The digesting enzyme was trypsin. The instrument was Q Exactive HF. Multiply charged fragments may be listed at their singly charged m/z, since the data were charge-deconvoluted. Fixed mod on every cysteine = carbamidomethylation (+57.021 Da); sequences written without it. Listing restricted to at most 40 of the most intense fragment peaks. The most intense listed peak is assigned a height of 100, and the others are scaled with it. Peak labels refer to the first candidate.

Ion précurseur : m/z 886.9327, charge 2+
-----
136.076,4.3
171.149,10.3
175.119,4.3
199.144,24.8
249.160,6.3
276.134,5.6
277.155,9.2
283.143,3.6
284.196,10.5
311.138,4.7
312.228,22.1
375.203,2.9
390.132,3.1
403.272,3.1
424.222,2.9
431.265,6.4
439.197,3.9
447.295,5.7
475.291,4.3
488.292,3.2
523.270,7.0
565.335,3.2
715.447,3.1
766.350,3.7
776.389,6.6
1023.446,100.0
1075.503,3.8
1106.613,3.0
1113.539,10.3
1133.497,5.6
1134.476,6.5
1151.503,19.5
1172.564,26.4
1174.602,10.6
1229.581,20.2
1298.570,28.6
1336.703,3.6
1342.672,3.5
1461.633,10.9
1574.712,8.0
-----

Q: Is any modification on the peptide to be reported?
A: None to report.

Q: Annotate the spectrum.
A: y1 +R at 175.12, y9 at 1023.45, y10 +Q at 1151.50, y11 +F at 1298.57, y12 +Y at 1461.63, y13 +L at 1574.71, b2 +VV at 199.14, b3 +L at 312.23, b4 +Y at 475.29, y10-H2O at 1133.50, y10-NH3 at 1134.48, a2 at 171.15, a4 at 447.30, internal LY-CO at 249.16, internal FQ at 276.13, internal LY at 277.16, internal YF-CO at 283.14, internal YF at 311.14, internal LYF at 424.22, internal YFQ at 439.20, imm(Y) at 136.08

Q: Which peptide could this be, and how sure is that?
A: VVLYFQPCGWFGSGR (prob. 0.99)

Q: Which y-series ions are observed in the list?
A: y1, y9, y10, y11, y12 and y13.

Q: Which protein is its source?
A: Oxysterol-binding protein-related protein 3C (ORP3C, Q93Y40), residues 256 to 270 (not unique: other genes encoding it, 7).

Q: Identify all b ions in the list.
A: b2, b3 and b4.